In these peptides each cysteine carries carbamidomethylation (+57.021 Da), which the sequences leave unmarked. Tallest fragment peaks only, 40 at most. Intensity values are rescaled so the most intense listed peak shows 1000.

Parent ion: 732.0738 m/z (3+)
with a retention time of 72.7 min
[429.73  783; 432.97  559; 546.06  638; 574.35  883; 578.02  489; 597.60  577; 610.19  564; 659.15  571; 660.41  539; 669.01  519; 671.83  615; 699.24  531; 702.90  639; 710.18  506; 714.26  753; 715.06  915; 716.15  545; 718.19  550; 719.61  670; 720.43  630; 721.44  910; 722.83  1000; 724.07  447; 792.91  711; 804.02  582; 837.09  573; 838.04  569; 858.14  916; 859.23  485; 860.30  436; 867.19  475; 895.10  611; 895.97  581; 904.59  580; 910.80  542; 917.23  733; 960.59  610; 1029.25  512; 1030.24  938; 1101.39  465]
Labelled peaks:
y8 858.14
y10 1029.25
y17²⁺ 792.91
b7 610.19
b16²⁺ 669.01
y8 M+1 859.23
Candidate: IAAGLIAGGIGATVGNPADVAMVR
Match confidence: weak, 60%
Alternative assignments: -
Neutral mass: 2193.200 Da

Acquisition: Digestion protease: trypsin. The peptide ions were fragmented by CID. Expect fragment mass errors of up to 0.5 m/z.